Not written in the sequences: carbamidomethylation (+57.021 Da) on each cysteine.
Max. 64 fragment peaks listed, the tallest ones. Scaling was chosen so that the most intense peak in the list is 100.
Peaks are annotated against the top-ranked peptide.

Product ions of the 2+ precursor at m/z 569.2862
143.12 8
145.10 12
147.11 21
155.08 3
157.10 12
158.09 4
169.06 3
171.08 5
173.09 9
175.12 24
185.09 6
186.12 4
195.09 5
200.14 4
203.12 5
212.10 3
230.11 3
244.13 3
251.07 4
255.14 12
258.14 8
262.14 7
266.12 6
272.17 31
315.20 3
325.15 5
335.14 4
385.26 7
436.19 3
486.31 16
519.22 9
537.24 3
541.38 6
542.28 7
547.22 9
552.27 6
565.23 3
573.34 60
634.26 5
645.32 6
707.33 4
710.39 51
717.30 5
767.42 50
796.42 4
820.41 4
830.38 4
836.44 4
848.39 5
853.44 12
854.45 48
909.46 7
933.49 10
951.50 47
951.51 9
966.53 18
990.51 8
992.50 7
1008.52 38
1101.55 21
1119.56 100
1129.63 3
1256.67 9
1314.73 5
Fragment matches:
y5: 573.34
y6: 710.39
y7: 767.42
y8: 854.45
y9: 951.50
y10: 1008.52
y2: 272.17
y1: 175.12
y4: 486.31
internal PS-CO: 157.10
y2-NH3: 255.14
y9-H2O: 933.49
b6-H2O: 547.22
y10-H2O: 990.51
y3: 385.26
internal PS: 185.09
b3-H2O: 266.12
b7-H2O: 634.26
internal GH: 195.09
b9-H2O: 848.39
y1-NH3: 158.09
y8-H2O: 836.44
b6: 565.23
internal GP: 155.08
b2-H2O: 169.06
a6: 537.24
ID: EGPSGHSTLPR
Estimated confidence: 0.99
Modifications: none
Precursor mass error: +0.4 ppm
Matched intensity: 57%
Backbone bonds with an ion: 10 of 10
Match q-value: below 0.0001
Protein match: Tensin-2 (TNS2, Q63HR2)
Protein positions: 882-892
Species: Homo sapiens

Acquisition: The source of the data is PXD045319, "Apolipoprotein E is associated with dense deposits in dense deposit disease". Sample source (organism): Homo sapiens. Protein cleavage by trypsin.